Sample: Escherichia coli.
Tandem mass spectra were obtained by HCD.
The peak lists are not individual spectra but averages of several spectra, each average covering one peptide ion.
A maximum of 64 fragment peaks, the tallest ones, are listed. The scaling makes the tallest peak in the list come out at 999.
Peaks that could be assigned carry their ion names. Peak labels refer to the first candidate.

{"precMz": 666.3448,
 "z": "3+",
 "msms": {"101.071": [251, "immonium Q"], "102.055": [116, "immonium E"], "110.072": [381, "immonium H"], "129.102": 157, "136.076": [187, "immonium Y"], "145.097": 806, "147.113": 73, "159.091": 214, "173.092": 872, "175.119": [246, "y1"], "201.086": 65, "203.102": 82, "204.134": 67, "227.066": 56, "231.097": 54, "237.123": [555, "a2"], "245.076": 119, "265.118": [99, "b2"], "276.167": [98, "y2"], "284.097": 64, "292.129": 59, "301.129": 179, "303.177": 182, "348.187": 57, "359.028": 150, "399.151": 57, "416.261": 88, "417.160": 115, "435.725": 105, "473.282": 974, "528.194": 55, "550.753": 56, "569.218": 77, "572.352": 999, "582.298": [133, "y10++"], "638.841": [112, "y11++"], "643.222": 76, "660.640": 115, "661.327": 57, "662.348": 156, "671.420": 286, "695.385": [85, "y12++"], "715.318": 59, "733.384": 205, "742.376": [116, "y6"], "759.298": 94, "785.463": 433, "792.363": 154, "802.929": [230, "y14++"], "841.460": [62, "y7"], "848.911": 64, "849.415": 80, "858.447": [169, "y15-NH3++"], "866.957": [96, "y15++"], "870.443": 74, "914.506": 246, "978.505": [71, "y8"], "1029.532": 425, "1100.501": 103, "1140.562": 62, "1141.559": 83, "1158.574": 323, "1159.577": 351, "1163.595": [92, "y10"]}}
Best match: TYQSQLIGQHVTHVETR 0.99
Elemental formula: C86H137N27O28; Order not fixed by the main ion series: T1-Y2, S4-Q5, G8-Q9, T12-E15